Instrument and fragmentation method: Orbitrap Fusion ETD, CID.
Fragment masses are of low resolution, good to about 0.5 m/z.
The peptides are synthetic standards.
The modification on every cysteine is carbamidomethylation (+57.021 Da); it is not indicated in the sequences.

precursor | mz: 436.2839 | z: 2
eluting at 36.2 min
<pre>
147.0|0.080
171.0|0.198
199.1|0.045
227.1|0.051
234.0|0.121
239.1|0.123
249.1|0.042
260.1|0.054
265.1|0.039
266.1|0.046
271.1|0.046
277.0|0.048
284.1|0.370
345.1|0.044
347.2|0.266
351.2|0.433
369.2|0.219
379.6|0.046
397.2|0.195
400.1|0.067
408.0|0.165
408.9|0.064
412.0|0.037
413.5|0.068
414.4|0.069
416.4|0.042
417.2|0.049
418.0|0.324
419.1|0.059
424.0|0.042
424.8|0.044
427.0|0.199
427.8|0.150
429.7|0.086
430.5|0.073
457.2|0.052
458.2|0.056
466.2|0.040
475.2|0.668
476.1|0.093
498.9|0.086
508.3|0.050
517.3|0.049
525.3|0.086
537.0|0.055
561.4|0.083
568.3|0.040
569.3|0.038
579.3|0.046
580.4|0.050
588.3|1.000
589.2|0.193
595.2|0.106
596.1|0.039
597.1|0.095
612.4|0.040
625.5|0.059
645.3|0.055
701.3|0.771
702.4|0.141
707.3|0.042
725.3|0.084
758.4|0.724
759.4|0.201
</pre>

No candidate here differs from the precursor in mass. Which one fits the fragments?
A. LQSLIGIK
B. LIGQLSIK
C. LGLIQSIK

Option C.

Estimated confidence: confident
Peak assignments:
147.0 → y1
171.0 → b2
260.1 → y2
266.1 → b3-H2O
284.1 → b3
347.2 → y3
351.2 → y6^2
369.2 → a4
379.6 → y7^2
397.2 → b4
427.0 → parent-H2O^2
457.2 → y4-H2O
458.2 → y4-NH3
475.2 → y4
476.1 → y4 iso1
508.3 → b5-NH3
525.3 → b5
588.3 → y5
589.2 → y5 iso1
595.2 → b6-NH3
596.1 → b6-NH3 iso1
612.4 → b6
701.3 → y6
702.4 → y6 iso1
707.3 → b7-H2O
725.3 → b7
758.4 → y7
759.4 → y7 iso1